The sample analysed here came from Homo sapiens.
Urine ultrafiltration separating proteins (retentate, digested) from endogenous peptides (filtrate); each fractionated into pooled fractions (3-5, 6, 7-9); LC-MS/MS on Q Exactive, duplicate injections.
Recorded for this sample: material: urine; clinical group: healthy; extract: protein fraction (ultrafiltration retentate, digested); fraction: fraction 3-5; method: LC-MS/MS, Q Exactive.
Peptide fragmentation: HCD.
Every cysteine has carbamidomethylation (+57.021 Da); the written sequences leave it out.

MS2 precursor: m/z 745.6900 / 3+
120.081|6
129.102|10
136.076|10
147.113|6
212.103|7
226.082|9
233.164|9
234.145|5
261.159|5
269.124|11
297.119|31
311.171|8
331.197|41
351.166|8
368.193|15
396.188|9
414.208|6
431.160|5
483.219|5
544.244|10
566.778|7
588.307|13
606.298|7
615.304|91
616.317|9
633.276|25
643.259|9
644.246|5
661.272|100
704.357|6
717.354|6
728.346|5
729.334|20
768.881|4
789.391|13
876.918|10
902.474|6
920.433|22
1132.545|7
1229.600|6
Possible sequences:
1. [-17.0265]-QNAVSSEETNDFKQETLPSK 90%
Formula: C94H147N25O38; Calculated monoisotopic mass: 2234.0339 Da; Precursor mass error: +6.4 ppm; Explained intensity: 32%; Bond coverage: 9 of 19; Taxon: Homo sapiens
Matched peaks:
120.081|6 <imm(F)>
129.102|10 <y1-H2O>
136.076|10 <unknown>
147.113|6 <y1>
212.103|7 <unknown>
226.082|9 <b2>
233.164|9 <unknown>
234.145|5 <y2>
261.159|5 <unknown>
269.124|11 <a3>
297.119|31 <b3>
311.171|8 <unknown>
331.197|41 <y3>
351.166|8 <unknown>
368.193|15 <a4>
396.188|9 <b4>
414.208|6 <unknown>
431.160|5 <unknown>
483.219|5 <b5>
544.244|10 <unknown>
566.778|7 <unknown>
588.307|13 <unknown>
606.298|7 <unknown>
615.304|91 <unknown>
616.317|9 <unknown>
633.276|25 <unknown>
643.259|9 <unknown>
644.246|5 <unknown>
661.272|100 <unknown>
704.357|6 <y12 2+>
717.354|6 <unknown>
728.346|5 <unknown>
729.334|20 <unknown>
768.881|4 <y13 2+>
789.391|13 <unknown>
876.918|10 <y15 2+>
902.474|6 <unknown>
920.433|22 <y16 2+>
1132.545|7 <unknown>
1229.600|6 <unknown>